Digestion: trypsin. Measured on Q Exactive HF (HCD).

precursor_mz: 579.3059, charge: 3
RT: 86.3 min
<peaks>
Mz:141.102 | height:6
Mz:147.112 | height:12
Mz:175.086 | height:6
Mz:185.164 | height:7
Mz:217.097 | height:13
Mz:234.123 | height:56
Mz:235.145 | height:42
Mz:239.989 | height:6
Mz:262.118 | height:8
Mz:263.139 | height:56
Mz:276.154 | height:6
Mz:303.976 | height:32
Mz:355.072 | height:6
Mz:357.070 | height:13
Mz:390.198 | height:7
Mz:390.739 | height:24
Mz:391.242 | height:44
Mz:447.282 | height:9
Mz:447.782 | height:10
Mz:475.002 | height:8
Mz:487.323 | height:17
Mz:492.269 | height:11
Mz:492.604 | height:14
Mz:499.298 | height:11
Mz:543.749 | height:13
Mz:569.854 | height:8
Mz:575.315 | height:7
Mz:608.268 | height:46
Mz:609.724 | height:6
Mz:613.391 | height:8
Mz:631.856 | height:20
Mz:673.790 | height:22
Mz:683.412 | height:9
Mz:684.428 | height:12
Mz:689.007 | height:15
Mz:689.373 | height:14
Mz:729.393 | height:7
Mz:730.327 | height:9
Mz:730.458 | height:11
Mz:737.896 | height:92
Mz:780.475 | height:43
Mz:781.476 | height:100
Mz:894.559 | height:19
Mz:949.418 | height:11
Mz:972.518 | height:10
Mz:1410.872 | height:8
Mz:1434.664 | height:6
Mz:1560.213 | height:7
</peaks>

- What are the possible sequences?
  NFPDLDRIVYINEK
How sure: 99%
Other contenders: none

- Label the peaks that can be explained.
  147.112 [y1]; 276.154 [y2]; 390.198 [y3]; 575.315 [y9^2]; 631.856 [y10^2]; 689.373 [y11^2]; 737.896 [y12^2]; 492.269 [y12^3]; 262.118 [b2]; 234.123 [a2]; 492.604 [y12^3 isotope]